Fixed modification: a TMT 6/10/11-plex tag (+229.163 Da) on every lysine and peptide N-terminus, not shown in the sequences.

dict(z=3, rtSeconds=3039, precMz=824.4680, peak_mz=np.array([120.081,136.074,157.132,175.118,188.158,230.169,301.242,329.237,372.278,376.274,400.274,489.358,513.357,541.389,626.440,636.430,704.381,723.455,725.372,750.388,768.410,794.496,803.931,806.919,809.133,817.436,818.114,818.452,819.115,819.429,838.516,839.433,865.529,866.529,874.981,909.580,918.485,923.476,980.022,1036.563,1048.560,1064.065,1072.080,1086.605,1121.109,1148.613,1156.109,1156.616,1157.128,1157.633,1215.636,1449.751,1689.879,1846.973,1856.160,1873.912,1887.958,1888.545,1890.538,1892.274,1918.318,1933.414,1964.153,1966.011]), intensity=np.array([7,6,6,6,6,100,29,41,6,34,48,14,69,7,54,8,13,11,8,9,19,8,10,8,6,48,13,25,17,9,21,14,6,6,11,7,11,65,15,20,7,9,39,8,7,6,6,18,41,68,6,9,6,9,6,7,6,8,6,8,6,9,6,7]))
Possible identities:
1. VALLPDAISFEQAAASFLK with a sodium ion in place of a proton (+21.982 Da); the site is not settled (prob. 0.90)
Measured neutral mass: 2470.382 Da
Assigned peaks:
ion	m/z
y1 +K	376.274
y2 +L	489.358
y3 +F	636.430
y4 +S	723.455
y5 +A	794.496
y6 +A	865.529
y9 +E[Cation:Na]QA	1215.636
y11 +SF	1449.751
y11^2	725.372
y13^2 +AI	817.436
y15^2 +PD	923.476
y16^2 +L	980.022
y17^2 +L	1036.563
y18^2 +A	1072.080
b1 +V	329.237
b2 +A	400.274
b3 +L	513.357
b4 +L	626.440
b6 +PD	838.516
b17-17	1966.011
a1	301.242
a2	372.278
precursor-18^3	818.452
F immonium	120.081
whole tag	230.169
y6 M+1	866.529

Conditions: Peptides were produced with trypsin as the protease. Tandem mass spectra were obtained by HCD.